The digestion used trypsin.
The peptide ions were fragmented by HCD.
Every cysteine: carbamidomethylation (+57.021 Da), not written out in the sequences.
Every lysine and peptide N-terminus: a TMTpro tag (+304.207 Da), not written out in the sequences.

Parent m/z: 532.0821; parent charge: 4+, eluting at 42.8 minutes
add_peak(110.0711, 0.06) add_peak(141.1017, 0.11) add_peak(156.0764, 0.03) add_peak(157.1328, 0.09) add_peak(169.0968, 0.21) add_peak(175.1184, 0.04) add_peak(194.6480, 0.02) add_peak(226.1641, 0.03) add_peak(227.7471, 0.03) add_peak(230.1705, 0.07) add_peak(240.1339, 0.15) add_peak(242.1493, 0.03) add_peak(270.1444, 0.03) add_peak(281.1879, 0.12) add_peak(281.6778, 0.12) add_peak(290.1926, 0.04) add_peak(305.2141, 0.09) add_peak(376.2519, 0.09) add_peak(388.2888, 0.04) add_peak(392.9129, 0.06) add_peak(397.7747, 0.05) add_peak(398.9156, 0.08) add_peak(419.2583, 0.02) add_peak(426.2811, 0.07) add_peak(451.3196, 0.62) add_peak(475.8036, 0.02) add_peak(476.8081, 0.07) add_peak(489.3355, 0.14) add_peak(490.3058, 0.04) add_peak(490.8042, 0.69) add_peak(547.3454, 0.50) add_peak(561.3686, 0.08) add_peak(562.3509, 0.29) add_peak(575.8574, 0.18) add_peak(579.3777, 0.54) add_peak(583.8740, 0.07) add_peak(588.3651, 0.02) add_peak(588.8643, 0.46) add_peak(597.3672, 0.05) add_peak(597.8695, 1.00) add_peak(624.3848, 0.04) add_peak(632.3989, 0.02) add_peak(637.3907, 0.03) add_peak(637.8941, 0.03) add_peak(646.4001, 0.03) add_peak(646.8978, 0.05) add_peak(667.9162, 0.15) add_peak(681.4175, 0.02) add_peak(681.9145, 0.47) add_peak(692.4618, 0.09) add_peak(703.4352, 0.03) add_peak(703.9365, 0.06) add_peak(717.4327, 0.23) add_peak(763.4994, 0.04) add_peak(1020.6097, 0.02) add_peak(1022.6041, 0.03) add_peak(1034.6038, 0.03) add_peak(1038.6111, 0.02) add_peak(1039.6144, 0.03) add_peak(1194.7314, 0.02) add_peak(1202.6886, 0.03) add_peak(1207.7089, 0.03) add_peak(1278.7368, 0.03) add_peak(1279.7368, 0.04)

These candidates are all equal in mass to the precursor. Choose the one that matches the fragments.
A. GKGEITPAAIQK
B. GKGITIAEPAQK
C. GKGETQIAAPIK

GKGEITPAAIQK, choice A.

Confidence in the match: 0.99
What each peak is:
141.10 internal PA-CO
169.10 internal PA
226.16 y1^2
240.13 internal PAA
242.15 internal IQ
270.14 internal TPA
281.68 y2-NH3^2
290.19 y2^2
305.21 whole tag
397.77 b2^2
426.28 b3^2
451.32 y1
490.80 b4^2
547.35 b5^2
561.37 y2-H2O
562.35 y2-NH3
579.38 y2
588.86 b6-H2O^2
597.87 b6^2
637.39 b7-H2O^2
637.89 b7-H2O^2 isotope
646.40 b7^2
646.90 b7^2 isotope
681.91 b8^2
692.46 y3
717.43 b9^2
763.50 y4
1194.73 b6